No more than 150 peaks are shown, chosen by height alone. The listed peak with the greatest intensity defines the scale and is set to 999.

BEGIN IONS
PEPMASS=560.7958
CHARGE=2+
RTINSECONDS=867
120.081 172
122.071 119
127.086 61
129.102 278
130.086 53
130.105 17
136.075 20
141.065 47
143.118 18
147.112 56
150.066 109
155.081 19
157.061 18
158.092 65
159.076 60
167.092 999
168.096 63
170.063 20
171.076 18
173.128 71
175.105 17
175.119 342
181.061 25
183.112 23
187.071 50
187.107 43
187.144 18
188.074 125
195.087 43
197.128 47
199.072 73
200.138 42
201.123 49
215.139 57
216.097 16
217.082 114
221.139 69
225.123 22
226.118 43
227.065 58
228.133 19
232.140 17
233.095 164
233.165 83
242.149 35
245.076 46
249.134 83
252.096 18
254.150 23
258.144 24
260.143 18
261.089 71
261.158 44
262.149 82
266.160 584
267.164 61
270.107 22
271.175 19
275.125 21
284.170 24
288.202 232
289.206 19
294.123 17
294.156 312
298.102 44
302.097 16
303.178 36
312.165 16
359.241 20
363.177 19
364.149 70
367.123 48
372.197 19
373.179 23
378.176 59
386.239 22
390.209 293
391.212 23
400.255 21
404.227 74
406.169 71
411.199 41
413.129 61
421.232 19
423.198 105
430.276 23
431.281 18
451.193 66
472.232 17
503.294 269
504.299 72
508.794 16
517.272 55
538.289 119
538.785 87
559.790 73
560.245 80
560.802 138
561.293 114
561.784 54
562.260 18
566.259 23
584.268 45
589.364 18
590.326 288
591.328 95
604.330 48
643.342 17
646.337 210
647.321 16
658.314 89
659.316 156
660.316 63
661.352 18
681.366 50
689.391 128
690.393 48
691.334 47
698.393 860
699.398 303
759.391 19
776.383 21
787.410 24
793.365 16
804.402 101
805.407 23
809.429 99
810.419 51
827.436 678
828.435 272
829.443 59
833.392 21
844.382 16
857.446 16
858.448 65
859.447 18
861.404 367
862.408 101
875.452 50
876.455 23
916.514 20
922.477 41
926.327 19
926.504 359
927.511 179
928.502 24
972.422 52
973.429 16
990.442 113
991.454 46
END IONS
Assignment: H(cam)VEPGNAAIR - 50%; (cam)-HVEPGNAAIR - 35%
From protein: Hydroxyacylglutathione hydrolase, mitochondrial (HAGH, Q16775); Protein's organism: Homo sapiens; Precursor neutral mass: 1119.577 Da
Peak identities (top candidate): 127.086 [internal-PG-CO]; 155.081 [internal-PG]; 158.092 [y1-NH3]; 167.092 [a1]; 168.096 [a1 iso1]; 175.119 [y1]; 266.160 [a2]; 267.164 [a2 iso1]; 271.175 [y2-NH3]; 288.202 [y2]; 289.206 [y2 iso1]; 294.156 [b2]; 359.241 [y3]; 411.199 [internal-PGNAA]; 423.198 [b3]; 430.276 [y4]; 681.366 [y7-NH3]; 698.393 [y7]; 699.398 [y7 iso1]; 809.429 [y8-H2O]; 827.436 [y8]; 828.435 [y8 iso1]; 829.443 [y8 iso2]; 833.392 [b8]; 926.504 [y9]; 927.511 [y9 iso1]

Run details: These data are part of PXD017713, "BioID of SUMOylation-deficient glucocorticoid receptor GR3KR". organism=Homo sapiens. Peptides were produced with trypsin as the protease. Instrument: LTQ Orbitrap Elite (fragmentation by HCD).